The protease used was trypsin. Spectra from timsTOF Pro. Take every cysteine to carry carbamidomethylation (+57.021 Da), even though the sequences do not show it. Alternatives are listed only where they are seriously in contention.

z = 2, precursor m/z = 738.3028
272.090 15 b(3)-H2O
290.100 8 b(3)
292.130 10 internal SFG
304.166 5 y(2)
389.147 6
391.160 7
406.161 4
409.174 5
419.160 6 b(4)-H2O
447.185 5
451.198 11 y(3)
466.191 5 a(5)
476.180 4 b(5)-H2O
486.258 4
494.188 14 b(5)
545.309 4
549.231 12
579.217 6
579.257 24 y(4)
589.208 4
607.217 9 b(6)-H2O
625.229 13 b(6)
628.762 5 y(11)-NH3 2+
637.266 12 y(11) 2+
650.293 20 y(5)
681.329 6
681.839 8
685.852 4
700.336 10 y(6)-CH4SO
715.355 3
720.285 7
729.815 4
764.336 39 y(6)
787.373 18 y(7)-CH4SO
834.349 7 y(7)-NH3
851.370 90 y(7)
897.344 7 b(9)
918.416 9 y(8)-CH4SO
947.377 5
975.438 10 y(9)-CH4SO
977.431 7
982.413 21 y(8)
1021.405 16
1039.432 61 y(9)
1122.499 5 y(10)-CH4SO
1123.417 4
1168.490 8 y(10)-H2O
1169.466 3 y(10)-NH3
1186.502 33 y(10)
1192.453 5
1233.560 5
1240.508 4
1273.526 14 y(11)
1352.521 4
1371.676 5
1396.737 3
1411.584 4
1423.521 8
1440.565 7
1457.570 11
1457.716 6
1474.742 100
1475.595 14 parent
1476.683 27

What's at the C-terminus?
Arginine (R)

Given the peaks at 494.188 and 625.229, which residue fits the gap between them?
The gap is 131.041, which matches methionine (M), residue mass 131.040.

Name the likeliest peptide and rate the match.
DSSFGMSNAQM[+15.9949]ER, probability 99%

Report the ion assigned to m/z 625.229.
m/z 625.229 is labelled b(6), which refers to the first 6 residues (DSSFGM), charge 1+.

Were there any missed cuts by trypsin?
Missed cleavages: none.

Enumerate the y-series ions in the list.
y2, y3, y4, y5, y6, y7, y8, y9, y10 and y11.

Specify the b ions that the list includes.
b3, b5, b6 and b9.